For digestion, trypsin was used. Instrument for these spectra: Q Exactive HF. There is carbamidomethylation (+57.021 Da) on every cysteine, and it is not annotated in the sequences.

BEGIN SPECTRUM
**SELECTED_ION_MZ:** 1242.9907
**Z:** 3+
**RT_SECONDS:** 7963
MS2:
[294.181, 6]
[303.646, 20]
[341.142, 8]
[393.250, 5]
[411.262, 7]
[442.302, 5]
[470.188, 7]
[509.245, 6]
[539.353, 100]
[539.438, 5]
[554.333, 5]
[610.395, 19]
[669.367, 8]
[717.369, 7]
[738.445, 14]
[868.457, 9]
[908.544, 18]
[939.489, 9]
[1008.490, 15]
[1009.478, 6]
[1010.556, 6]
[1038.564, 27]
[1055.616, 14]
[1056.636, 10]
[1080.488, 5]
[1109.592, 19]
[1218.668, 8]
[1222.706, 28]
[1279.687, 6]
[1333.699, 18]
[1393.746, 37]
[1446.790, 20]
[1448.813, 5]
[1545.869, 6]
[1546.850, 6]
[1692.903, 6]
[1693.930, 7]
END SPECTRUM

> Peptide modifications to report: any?
None to report.

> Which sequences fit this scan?
RQLGVDAQAVALGNPNEETAFVLDYFGIQAPPVVK (very high)

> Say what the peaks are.
539.35 is y_5; 1393.75 is b_14; 1222.71 is b_12; 1038.56 is b_10; 1446.79 is y_13; 1109.59 is b_11; 610.40 is y_6; 1333.70 is y_12; 908.54 is y_9; 738.45 is y_7; 1055.62 is y_10; 939.49 is b_9; 868.46 is b_8; 669.37 is b_6; 341.14 is PNE internal; 1218.67 is y_11; 470.19 is PNEE internal; 294.18 is PPV internal; 1545.87 is y_14; 1279.69 is b_13; 1009.48 is b_20-17^2; 1692.90 is y_15; 554.33 is b_5; 442.30 is y_4

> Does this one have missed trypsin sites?
Missed after R1; count 1.

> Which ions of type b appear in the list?
b5, b6, b8, b9, b10, b11, b12, b13 and b14.